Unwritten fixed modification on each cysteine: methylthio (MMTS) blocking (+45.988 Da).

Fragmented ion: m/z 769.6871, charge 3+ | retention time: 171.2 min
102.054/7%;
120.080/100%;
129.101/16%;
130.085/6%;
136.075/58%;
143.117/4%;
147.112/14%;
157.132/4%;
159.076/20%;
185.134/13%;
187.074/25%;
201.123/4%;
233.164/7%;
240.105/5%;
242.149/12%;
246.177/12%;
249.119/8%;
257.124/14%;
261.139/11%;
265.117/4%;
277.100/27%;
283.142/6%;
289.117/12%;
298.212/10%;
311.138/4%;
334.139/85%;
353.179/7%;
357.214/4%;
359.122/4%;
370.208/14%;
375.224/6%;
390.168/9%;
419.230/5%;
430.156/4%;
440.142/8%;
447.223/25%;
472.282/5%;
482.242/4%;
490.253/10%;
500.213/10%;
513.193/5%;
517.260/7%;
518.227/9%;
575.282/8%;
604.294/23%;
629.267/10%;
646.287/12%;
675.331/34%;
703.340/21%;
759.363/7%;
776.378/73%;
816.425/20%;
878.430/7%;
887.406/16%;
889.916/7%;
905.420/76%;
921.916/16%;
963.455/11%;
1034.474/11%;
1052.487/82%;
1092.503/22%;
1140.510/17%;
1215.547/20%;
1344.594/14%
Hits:
1. DAFIQQIM[Oxidation]EYFETANDEVK (99%)
Elemental formula: C102H151N23O36S; Backbone bonds with an ion: 16 of 18; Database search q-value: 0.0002; Organism: Heligmosomoides polygyrus; Measured neutral mass: 2306.039 Da; Order not fixed by the main ion series: D1-A2, E17-V18
Fragment ions: 120.080 -> immonium F, 334.139 -> b3, 1052.487 -> y9, 905.420 -> y8, 776.378 -> y7, 136.075 -> immonium Y, 675.331 -> y6, 187.074 -> b2, 447.223 -> b4, 604.294 -> y5, 1092.503 -> b9, 703.340 -> b6, 816.425 -> b7, 1215.547 -> y10, 159.076 -> a2, 129.101 -> y1-H2O, 921.916 -> y15-H2O(2+), 887.406 -> y8-H2O, 1344.594 -> y11, 147.112 -> y1, 257.124 -> internal QQ, 370.208 -> internal IQQ, 242.149 -> internal IQ, 963.455 -> b8, 1034.474 -> y9-H2O, 490.253 -> y4, 390.168 -> internal IM[Oxidation]E, 518.227 -> internal QIM[Oxidation]E, 575.282 -> b5, 102.054 -> immonium E, 283.142 -> internal YF-CO, 375.224 -> y3, 130.085 -> y1-NH3, 419.230 -> a4, 311.138 -> internal YF, 359.122 -> internal NDE, 430.156 -> internal ANDE, 357.214 -> y3-H2O

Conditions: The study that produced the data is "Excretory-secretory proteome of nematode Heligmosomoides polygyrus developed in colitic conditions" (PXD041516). Taxon: Heligmosomoides polygyrus bakeri. The proteins had been digested by trypsin. Acquired on LTQ Orbitrap Elite.